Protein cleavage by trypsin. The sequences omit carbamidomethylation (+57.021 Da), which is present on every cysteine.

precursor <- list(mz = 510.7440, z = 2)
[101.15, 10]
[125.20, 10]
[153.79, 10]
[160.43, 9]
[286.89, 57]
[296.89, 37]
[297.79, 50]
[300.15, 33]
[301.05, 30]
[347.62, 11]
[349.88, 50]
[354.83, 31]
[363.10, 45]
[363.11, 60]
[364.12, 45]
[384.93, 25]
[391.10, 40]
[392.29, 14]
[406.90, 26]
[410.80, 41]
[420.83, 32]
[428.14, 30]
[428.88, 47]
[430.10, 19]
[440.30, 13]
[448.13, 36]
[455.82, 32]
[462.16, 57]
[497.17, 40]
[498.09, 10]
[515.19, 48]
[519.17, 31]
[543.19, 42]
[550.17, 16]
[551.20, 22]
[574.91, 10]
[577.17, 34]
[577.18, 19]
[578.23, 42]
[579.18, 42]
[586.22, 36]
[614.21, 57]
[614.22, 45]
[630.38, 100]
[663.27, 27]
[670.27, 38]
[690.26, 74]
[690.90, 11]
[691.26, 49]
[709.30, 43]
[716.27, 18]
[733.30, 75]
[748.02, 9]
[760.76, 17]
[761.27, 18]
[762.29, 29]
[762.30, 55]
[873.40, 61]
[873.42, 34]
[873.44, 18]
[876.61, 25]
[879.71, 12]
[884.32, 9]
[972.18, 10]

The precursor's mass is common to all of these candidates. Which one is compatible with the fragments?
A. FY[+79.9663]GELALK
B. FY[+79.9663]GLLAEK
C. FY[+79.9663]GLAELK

Option: A; peptide: FY[+79.9663]GELALK. Matches (b and y ions) = 6 for A, 4 for B and 4 for C.

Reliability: secure
Ion assignments: 630.38 y6 | 873.40 y7 | 391.10 b2 | 448.13 b3 | 577.17 b4 | 690.26 b5 | 363.11 a2